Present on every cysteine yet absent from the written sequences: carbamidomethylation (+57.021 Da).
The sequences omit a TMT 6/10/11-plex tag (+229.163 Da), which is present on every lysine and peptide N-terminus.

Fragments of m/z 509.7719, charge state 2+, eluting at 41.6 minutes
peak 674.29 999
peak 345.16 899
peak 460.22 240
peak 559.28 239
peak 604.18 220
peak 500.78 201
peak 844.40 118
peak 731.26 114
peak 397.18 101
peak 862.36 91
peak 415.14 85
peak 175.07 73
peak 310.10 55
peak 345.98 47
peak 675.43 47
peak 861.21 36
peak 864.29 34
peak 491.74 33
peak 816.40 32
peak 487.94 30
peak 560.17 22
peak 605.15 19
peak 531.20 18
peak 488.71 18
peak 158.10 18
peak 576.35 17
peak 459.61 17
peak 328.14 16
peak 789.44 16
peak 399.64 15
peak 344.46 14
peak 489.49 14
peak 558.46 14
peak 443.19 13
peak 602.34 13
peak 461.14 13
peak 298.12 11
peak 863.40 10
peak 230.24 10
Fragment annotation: 175.07 y1, 345.16 y3 or b1, 460.22 b2 or y4, 500.78 prec-H2O 2+, 559.28 b3 or y5, 674.29 y6, 675.43 y6 M+1, 731.26 b5, 816.40 a6, 844.40 b6
Likeliest peptide: DDVN[Deamidated]GIR
Match confidence: 75%
Not ruled out: none of these - 25%

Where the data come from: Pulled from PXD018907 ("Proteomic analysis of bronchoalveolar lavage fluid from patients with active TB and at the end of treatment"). Species: Homo sapiens. Conditions of this sample: material: bronchoalveolar lavage fluid supernatant; mixed groups: active TB pretreatment and end of treatment in one TMT set; extract: albumin and IgG depleted, C18 StageTip fractionated peptides; fraction: fraction 1. The digesting enzyme was trypsin. MS/MS on Orbitrap Fusion Lumos, fragmentation by CID. Low-resolution MS/MS; allow 0.5 m/z on fragment masses.